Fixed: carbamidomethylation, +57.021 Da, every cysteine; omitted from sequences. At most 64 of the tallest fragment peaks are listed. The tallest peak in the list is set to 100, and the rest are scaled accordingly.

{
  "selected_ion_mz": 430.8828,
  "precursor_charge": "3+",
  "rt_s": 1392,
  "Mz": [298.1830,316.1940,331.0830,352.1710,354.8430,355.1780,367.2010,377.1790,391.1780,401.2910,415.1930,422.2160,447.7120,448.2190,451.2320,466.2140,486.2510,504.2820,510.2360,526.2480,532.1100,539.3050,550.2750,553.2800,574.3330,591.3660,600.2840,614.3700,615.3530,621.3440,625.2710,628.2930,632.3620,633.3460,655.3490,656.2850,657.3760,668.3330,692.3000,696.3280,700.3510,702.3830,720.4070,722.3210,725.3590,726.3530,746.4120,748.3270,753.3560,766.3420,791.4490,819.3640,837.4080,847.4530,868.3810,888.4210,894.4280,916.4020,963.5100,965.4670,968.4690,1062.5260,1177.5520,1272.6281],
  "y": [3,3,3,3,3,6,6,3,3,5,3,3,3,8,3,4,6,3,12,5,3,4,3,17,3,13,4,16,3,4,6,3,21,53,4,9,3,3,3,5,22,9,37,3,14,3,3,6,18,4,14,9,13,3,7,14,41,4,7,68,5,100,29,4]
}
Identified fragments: a3 at 298.1830 | y9^3 at 354.8430 | y3 at 367.2010 | internal-FWG at 391.1780 | y7^2 at 447.7120 | y4 at 553.2800 | internal-PAGHFW at 696.3280 | y5 at 700.3510 | y6 at 837.4080 | y7 at 894.4280 | y8 at 965.4670 | y9 at 1062.5260 | y10 at 1177.5520
Assignment: IDPAGHFWGYK
Certainty: 0.99
Also possible: none close
Elemental formula: C63H83N15O15; Matched intensity: 44%; Backbone bonds with an ion: 8 of 10; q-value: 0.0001; Observed mass: 1289.627 Da; Order not shown by the fragments: G9-K11

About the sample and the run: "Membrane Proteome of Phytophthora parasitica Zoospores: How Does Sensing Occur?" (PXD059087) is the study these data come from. The sample was sourced from Phytophthora nicotianae. Recorded for this sample: material: zoospore flagella membrane fraction; time: zoospore stage; medium: V8 liquid medium, then 2% water agar for 7 days, zoospores released in water; extract: membrane-enriched (Mem-PER), SDS-PAGE gel band in-gel tryptic digest. Cleaved with trypsin. The mass spectrometer was timsTOF Pro.